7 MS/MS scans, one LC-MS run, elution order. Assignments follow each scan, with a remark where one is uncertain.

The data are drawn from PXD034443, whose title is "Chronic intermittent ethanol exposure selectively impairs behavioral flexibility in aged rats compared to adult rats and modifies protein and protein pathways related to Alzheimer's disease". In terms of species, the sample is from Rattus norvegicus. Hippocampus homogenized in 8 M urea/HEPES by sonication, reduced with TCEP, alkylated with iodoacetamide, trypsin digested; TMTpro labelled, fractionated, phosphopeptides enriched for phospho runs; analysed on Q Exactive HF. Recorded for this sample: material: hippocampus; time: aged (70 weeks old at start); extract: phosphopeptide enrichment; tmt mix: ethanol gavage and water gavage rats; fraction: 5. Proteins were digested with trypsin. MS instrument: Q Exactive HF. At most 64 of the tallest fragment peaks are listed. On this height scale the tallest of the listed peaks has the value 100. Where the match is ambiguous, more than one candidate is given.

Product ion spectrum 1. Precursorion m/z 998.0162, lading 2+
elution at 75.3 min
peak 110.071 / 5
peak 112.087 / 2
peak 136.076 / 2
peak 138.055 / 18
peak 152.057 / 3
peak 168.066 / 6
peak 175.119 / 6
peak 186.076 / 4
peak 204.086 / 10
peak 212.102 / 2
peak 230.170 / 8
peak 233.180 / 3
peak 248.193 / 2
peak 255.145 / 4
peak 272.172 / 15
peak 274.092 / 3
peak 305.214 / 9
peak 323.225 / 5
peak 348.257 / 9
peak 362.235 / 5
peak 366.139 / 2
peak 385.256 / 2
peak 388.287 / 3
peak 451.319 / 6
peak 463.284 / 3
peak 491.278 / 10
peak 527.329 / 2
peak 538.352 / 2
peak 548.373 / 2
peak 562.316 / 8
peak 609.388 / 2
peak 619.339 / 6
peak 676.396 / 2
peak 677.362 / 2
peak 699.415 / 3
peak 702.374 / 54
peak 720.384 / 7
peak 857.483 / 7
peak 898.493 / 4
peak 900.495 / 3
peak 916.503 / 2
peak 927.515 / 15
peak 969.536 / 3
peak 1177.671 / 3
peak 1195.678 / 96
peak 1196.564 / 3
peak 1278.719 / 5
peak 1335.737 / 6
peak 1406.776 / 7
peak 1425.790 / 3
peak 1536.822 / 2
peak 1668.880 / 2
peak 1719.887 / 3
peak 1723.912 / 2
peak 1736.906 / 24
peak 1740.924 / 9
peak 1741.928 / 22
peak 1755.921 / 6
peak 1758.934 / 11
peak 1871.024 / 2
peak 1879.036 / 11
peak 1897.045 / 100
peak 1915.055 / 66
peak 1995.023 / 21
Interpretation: (tmtpro)-GEAGT(ph)PVAAGTTAAAIPR, 99%
Formula: C76[13C]7H141N22[15N]2O30P | Share of listed intensity explained: 42% | Protein: Numb-like protein (Numbl, A1L1I3) | Position in protein: 275-292 | Taxon: Rattus norvegicus
Fragment ions: 175.119 = y1; 272.172 = y2; 385.256 = y3; 527.329 = y5; 699.415 = y7; 857.483 = y9; 1195.678 = y13; 362.235 = b1; 491.278 = b2; 562.316 = b3; 619.339 = b4; 255.145 = y2-NH3; 1177.671 = y13-H2O; 1278.719 = y14-H3PO4; 1335.737 = y15-H3PO4; 1406.776 = y16-H3PO4; 702.374 = b5-H3PO4; 898.493 = b7-H3PO4; 969.536 = b8-H3PO4; 463.284 = a2; 1995.023 = precursor; 112.087 = imm R-NH3; 305.214 = tag ion

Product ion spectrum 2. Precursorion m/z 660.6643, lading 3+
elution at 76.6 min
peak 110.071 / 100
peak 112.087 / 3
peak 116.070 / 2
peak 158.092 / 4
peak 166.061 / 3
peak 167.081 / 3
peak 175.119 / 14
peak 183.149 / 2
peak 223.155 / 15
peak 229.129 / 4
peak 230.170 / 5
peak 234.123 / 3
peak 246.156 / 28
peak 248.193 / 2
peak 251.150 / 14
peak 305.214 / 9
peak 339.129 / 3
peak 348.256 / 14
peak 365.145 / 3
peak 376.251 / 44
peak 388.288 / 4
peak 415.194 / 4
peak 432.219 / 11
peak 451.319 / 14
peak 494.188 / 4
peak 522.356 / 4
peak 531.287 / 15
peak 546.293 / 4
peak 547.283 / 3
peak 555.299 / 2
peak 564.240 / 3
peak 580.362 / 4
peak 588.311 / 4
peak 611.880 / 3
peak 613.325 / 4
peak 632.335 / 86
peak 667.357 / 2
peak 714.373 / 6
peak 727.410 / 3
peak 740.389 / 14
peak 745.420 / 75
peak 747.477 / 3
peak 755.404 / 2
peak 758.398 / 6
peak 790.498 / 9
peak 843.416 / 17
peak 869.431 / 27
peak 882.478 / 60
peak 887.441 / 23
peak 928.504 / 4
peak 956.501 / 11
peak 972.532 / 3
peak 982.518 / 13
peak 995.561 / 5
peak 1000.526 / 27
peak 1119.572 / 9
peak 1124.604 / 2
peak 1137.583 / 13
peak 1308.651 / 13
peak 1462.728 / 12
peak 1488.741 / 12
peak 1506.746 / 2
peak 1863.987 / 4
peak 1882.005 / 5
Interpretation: (tmtpro)-APTS(ph)DEIHITVGEAR, 85%; alternatively (tmtpro)-APT(ph)SDEIHITVGEAR, 15%
Formula: C75[13C]7H136N21[15N]2O31P | Share of listed intensity explained: 72% | Protein: Protein kinase C gamma type (Prkcg, P63319) | Position in protein: 167-181 | Taxon: Rattus norvegicus
Fragment ions (top candidate): 175.119 = y1; 246.156 = y2; 432.219 = y4; 531.287 = y5; 632.335 = y6; 745.420 = y7; 882.478 = y8; 995.561 = y9; 1124.604 = y10; 376.251 = b1; 158.092 = y1-NH3; 229.129 = y2-NH3; 415.194 = y4-NH3; 727.410 = y7-H2O; 1308.651 = y12-H3PO4; 1506.746 = y14-H3PO4; 758.398 = b5-H3PO4; 887.441 = b6-H3PO4; 1000.526 = b7-H3PO4; 1137.583 = b8-H3PO4; 348.256 = a1; 223.155 = internal IH-CO; 251.150 = internal IH; 110.071 = imm H; 112.087 = imm R-NH3; 305.214 = tag ion

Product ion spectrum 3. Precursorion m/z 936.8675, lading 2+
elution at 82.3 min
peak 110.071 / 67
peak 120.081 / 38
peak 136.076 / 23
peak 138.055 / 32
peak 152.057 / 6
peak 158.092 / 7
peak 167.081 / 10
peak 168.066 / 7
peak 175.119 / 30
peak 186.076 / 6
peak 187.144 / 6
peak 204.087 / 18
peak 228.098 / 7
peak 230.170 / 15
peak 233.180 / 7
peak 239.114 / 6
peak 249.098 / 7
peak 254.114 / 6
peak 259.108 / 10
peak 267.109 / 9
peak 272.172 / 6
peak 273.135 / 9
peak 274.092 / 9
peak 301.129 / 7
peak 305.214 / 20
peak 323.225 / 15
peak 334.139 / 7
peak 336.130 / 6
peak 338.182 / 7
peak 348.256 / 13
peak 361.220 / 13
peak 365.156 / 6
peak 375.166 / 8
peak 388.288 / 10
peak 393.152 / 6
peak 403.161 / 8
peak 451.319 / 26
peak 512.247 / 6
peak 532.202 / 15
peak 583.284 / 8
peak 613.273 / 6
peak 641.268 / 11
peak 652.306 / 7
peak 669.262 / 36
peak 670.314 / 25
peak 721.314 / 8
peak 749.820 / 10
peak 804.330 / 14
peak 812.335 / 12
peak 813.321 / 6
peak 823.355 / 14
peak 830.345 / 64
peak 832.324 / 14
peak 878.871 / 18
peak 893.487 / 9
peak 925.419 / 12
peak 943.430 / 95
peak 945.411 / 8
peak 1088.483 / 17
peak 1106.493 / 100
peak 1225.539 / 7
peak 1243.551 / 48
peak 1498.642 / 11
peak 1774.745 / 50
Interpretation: (ac)-SFGS(ph)EHYLC(cam)SASSYR, 99%
Formula: C77H110N21O30PS | Share of listed intensity explained: 68% | Protein: Alpha-internexin (Ina, P23565) | Position in protein: 2-16 | Taxon: Rattus norvegicus
Fragment ions: 175.119 = y1; 338.182 = y2; 512.247 = y4; 583.284 = y5; 670.314 = y6; 830.345 = y7; 943.430 = y8; 1106.493 = y9; 1243.551 = y10; 334.139 = b3; 158.092 = y1-NH3; 652.306 = y6-H2O; 812.335 = y7-H2O; 813.321 = y7-NH3; 925.419 = y8-H2O; 1088.483 = y9-H2O; 1225.539 = y10-H2O; 613.273 = y10-H2O++; 721.314 = y12-H3PO4++; 1498.642 = y13-H3PO4; 749.820 = y13-H3PO4++; 823.355 = y14-H3PO4++; 259.108 = b2-H2O; 403.161 = b4-H3PO4; 532.202 = b5-H3PO4; 669.262 = b6-H3PO4; 832.324 = b7-H3PO4; 945.411 = b8-H3PO4; 239.114 = internal EH-CO; 249.098 = internal EH-H2O; 267.109 = internal EH; 273.135 = internal HY-CO; 301.129 = internal HY; 110.071 = imm H; 120.081 = imm F; 136.076 = imm Y

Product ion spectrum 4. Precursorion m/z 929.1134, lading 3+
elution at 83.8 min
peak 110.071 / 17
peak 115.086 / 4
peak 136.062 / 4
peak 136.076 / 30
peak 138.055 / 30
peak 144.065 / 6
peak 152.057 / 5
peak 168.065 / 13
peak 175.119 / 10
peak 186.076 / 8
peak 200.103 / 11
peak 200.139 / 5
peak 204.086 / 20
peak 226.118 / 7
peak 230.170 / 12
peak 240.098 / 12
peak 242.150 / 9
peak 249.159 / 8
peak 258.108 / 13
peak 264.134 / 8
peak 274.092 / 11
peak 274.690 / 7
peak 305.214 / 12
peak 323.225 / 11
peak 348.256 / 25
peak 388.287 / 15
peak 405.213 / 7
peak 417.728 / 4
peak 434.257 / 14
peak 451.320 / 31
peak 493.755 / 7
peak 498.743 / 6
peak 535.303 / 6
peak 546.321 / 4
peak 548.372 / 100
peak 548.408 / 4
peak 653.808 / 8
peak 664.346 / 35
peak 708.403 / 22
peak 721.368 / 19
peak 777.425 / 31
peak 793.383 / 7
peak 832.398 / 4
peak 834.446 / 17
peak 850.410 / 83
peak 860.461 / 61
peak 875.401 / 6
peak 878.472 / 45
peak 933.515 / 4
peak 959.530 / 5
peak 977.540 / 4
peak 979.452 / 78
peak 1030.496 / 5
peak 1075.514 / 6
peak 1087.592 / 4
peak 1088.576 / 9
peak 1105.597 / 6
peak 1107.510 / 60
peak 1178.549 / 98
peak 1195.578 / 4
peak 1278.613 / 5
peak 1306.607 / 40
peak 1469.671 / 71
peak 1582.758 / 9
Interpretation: (tmtpro)-ETEGEEQAQYLQVTS(ph)C(cam)PK(tmtpro), 99%
Formula: C103[13C]14H188N25[15N]4O44PS | Share of listed intensity explained: 70% | Protein: Potassium voltage-gated channel subfamily A member 2 (Kcna2, P63142) | Position in protein: 420-437 | Taxon: Rattus norvegicus
Fragment ions: 451.320 = y1; 548.372 = y2; 274.690 = y2++; 708.403 = y3; 875.401 = y4; 1075.514 = y6; 434.257 = b1; 535.303 = b2; 664.346 = b3; 721.368 = b4; 850.410 = b5; 979.452 = b6; 1107.510 = b7; 1178.549 = b8; 1306.607 = b9; 1469.671 = b10; 1582.758 = b11; 777.425 = y4-H3PO4; 878.472 = y5-H3PO4; 977.540 = y6-H3PO4; 1105.597 = y7-H3PO4; 832.398 = b5-H2O; 1278.613 = a9; 200.103 = internal QA; 240.098 = internal EQ-H2O; 242.150 = internal LQ; 258.108 = internal EQ; 405.213 = internal QYL; 136.076 = imm Y; 305.214 = tag ion

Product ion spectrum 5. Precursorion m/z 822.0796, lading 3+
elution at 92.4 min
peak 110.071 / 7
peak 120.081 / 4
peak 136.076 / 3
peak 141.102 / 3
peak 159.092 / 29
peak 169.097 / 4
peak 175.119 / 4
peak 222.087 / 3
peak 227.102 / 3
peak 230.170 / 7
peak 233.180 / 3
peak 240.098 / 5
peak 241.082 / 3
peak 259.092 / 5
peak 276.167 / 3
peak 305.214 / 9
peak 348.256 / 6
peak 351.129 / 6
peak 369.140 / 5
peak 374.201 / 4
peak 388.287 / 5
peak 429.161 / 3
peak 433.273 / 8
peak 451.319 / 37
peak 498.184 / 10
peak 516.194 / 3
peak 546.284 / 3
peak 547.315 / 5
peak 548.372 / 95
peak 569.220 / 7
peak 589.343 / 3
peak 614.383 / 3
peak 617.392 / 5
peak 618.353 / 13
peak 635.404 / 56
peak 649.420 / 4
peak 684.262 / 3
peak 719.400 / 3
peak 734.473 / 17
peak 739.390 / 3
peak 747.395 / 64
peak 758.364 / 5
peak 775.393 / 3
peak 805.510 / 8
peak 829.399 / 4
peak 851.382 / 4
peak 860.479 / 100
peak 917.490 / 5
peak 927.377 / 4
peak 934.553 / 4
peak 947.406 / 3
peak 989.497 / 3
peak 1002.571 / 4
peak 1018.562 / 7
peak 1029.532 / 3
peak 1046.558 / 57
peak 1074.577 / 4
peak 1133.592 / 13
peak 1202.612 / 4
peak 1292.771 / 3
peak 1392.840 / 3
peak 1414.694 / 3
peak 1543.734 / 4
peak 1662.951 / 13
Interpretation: (tmtpro)-QNAEIWSS(ph)TEEAVSPK(tmtpro), 80%; alternatively (tmtpro)-QNAEIWSST(ph)EEAVSPK(tmtpro), 15%
Protein: Sorbin and SH3 domain-containing protein 2 (Sorbs2, O35413) | Position in protein: 458-473 | Taxon: Rattus norvegicus
Fragment ions (top candidate): 451.319 = y1; 548.372 = y2; 635.404 = y3; 734.473 = y4; 805.510 = y5; 934.553 = y6; 433.273 = b1; 547.315 = b2; 618.353 = b3; 747.395 = b4; 860.479 = b5; 1046.558 = b6; 1133.592 = b7; 617.392 = y3-H2O; 1029.532 = b6-NH3; 1202.612 = b8-H3PO4; 719.400 = a4; 1018.562 = a6; 241.082 = internal EE-H2O; 259.092 = internal EE; 159.092 = imm W; 305.214 = tag ion

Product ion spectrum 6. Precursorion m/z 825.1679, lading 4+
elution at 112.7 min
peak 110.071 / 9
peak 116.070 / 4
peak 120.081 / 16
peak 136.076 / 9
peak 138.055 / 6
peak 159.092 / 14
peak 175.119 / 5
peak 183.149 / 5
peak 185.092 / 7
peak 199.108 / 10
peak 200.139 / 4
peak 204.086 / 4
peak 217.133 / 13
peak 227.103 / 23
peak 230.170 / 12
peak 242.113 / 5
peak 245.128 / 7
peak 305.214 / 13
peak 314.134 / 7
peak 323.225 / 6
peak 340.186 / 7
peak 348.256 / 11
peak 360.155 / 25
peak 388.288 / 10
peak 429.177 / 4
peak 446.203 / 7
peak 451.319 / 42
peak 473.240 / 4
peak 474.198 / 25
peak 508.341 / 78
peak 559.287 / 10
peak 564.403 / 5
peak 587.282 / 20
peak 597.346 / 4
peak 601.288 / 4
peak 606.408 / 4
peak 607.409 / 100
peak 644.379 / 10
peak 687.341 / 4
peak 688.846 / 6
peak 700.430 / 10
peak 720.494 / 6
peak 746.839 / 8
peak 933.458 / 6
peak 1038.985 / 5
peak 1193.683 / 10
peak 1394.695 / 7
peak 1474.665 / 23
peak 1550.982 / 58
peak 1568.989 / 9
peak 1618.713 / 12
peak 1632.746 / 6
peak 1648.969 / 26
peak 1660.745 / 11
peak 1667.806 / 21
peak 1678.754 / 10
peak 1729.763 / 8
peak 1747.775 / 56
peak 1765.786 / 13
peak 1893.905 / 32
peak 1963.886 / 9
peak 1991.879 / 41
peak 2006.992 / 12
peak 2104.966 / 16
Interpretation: (tmtpro)-RNSGATFT(ph)EGSWSPELPFDNIVGK(tmtpro), 40%; alternatively (tmtpro)-RNSGAT(ph)FTEGSWSPELPFDNIVGK(tmtpro), 30%; alternatively (tmtpro)-RNS(ph)GATFTEGSWSPELPFDNIVGK(tmtpro), 15%; alternatively (tmtpro)-RNSGATFTEGS(ph)WSPELPFDNIVGK(tmtpro), 10%
Protein: Adenylate cyclase type 8 (Adcy8, P40146) | Position in protein: 609-632 | Taxon: Rattus norvegicus
Fragment ions (top candidate): 451.319 = y1; 508.341 = y2; 607.409 = y3; 720.494 = y4; 1193.683 = y8; 597.346 = y8++; 746.839 = b11++; 1678.754 = b12; 1765.786 = b13; 1991.879 = b15; 2104.966 = b16; 644.379 = b3-H2O; 601.288 = b8-H2O++; 1394.695 = b11-H3PO4; 1474.665 = b11-H2O; 1660.745 = b12-H2O; 1667.806 = b13-H3PO4; 1747.775 = b13-H2O; 1893.905 = b15-H3PO4; 2006.992 = b16-H3PO4; 1963.886 = a15; 185.092 = internal SP; 199.108 = internal PE-CO; 217.133 = internal PF-CO; 227.103 = internal PE; 245.128 = internal PF; 314.134 = internal SPE; 340.186 = internal PEL; 360.155 = internal PFD; 473.240 = internal LPFD; 474.198 = internal PFDN; 587.282 = internal PFDNI; 120.081 = imm F; 159.092 = imm W; 305.214 = tag ion

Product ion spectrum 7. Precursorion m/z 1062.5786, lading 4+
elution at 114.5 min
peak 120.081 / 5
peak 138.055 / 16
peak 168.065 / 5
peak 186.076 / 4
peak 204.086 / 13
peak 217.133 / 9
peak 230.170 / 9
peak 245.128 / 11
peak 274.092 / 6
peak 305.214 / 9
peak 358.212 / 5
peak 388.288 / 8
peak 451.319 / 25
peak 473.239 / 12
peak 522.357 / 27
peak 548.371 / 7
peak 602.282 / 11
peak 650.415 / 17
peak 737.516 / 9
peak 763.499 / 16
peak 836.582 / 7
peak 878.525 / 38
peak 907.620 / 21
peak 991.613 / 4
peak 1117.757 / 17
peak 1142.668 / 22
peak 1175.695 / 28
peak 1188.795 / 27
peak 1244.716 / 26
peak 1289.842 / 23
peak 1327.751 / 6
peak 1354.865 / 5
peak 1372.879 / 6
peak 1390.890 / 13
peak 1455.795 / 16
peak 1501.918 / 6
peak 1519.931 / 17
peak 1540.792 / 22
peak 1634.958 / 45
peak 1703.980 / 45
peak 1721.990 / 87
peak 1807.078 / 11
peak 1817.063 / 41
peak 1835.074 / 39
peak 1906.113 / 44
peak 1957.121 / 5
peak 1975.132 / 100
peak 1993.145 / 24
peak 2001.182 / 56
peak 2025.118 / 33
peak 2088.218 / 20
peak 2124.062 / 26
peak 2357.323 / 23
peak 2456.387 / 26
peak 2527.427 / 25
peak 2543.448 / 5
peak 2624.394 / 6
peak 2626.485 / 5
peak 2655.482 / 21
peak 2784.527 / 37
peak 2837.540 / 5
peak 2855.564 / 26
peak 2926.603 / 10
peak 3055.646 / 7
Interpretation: (tmtpro)-K(tmtpro)VAPLATTEDSLASIPFIDEPTS(ph)PSIDLQAK(tmtpro), 95%
Formula: C169[13C]21H312N37[15N]6O62P | Share of listed intensity explained: 69% | Protein: Rho GTPase activating protein 23 (Arhgap23, F1M2D4) | Position in protein: 559-589 | Taxon: Rattus norvegicus
Fragment ions: 451.319 = y1; 522.357 = y2; 650.415 = y3; 763.499 = y4; 878.525 = y5; 991.613 = y6; 1175.695 = y8; 1540.792 = y11; 737.516 = b1; 836.582 = b2; 907.620 = b3; 1117.757 = b5; 1188.795 = b6; 1289.842 = b7; 1390.890 = b8; 1519.931 = b9; 1634.958 = b10; 1721.990 = b11; 1835.074 = b12; 1906.113 = b13; 1993.145 = b14; 1244.716 = y9-H3PO4; 2124.062 = y16-H2O; 1372.879 = b8-H2O; 1501.918 = b9-H2O; 1703.980 = b11-H2O; 1817.063 = b12-H2O; 1975.132 = b14-H2O; 2088.218 = b15-H2O; 1807.078 = a12; 217.133 = internal PF-CO; 245.128 = internal PF; 358.212 = internal IPF; 473.239 = internal PFID; 602.282 = internal PFIDE; 120.081 = imm F; 305.214 = tag ion